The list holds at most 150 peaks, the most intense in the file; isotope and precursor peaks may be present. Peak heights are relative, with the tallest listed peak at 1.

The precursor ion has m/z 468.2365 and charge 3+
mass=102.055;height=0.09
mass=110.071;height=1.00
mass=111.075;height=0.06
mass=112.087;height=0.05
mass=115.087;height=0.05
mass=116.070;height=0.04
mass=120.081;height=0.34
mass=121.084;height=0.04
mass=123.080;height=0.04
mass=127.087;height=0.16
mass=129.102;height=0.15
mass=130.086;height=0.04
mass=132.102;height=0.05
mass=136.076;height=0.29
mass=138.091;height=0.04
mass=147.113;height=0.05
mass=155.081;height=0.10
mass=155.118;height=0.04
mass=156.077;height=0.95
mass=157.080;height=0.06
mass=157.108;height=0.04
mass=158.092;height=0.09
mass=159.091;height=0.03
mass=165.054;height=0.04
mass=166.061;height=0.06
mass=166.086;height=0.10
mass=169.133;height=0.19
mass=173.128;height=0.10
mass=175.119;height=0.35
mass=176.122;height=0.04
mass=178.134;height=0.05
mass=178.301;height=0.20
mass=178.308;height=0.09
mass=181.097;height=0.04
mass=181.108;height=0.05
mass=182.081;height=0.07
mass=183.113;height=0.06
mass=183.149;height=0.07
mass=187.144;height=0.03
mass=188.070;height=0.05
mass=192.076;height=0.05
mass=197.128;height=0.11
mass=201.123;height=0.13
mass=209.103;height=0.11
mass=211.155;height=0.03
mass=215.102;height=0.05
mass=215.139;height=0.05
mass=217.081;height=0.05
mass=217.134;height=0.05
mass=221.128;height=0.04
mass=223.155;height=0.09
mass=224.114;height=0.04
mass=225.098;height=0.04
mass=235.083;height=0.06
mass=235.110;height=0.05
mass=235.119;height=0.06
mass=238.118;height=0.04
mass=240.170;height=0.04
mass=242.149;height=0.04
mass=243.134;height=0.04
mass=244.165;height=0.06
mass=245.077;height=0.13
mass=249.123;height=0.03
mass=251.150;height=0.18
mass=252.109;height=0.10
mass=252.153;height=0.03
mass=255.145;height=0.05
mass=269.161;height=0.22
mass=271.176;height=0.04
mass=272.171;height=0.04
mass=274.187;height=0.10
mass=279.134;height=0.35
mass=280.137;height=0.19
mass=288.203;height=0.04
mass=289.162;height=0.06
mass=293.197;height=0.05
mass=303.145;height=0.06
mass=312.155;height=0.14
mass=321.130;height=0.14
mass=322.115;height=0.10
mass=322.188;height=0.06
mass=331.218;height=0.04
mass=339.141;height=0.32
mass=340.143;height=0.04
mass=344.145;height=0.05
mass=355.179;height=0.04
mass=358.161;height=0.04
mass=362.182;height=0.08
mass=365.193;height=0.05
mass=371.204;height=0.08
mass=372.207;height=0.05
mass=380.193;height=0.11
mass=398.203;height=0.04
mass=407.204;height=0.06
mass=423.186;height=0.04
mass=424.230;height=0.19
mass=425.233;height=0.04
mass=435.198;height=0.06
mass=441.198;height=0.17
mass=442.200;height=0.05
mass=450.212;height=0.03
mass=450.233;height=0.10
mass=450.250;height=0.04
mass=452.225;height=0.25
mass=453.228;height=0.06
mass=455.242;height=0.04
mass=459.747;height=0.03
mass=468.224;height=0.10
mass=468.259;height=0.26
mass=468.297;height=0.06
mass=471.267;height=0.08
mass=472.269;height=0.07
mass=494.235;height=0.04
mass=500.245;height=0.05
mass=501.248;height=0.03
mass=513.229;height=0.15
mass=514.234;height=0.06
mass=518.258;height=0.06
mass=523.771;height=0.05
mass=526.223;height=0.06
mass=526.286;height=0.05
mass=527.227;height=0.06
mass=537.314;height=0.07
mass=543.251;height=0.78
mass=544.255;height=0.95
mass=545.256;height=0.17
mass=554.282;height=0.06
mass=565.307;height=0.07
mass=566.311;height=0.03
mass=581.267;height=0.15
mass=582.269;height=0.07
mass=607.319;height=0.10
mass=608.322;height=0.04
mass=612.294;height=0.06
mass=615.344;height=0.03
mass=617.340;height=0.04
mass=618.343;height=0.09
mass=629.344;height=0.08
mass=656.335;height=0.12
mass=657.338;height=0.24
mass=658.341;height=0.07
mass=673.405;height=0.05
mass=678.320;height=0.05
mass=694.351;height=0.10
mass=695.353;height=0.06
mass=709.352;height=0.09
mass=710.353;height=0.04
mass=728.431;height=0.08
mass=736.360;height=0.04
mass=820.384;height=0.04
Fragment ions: [(102.055, "immonium E"), (110.071, "immonium H"), (111.075, "immonium H iso1"), (156.077, "y1"), (157.080, "y1 iso1"), (173.128, "a2"), (183.113, "b2-H2O"), (201.123, "b2"), (251.150, "y2-H2O"), (252.153, "y2-H2O iso1"), (269.161, "y2"), (312.155, "int(PVD)"), (321.130, "int(SNH-H2O)"), (339.141, "int(SNH)"), (340.143, "int(SNH) iso1"), (344.145, "int(VDE)"), (355.179, "y6 2+"), (358.161, "int(DEL)"), (365.193, "int(NHL)"), (380.193, "y3-H2O"), (398.203, "y3"), (424.230, "a4"), (425.233, "a4 iso1"), (435.198, "b4-NH3"), (441.198, "int(EPVD)"), (442.200, "int(EPVD) iso1"), (452.225, "b4"), (453.228, "b4 iso1"), (494.235, "int(NHLE)"), (513.229, "y4"), (514.234, "y4 iso1"), (537.314, "a5"), (554.282, "int(PVDEL)"), (565.307, "b5"), (566.311, "b5 iso1"), (612.294, "y5"), (694.351, "b6"), (695.353, "b6 iso1"), (709.352, "y6"), (710.353, "y6 iso1"), (820.384, "y7-H2O")]
Best match: LSNHLEPVDELH
Probability: 99%
Alternative assignments: -
Modifications: none; Theoretical neutral mass: 1401.6888 Da; Mass error: -0.8 ppm; Intensity explained: 35%; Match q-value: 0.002; Protein match: Tyrosinase copper-binding domain-containing protein (O3P69_015327, A0AAW0T520); Position in protein: 253-264; Species: Scylla paramamosain; Precursor neutral mass: 1401.688 Da; Cleavage: one end was not made by the enzyme

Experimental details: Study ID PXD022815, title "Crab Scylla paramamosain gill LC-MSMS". Material from Scylla paramamosain was analysed. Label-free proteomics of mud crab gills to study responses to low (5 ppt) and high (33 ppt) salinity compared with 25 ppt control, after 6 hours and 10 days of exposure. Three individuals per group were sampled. Cleaved with trypsin. Spectra from Orbitrap Fusion Lumos, fragmentation method HCD.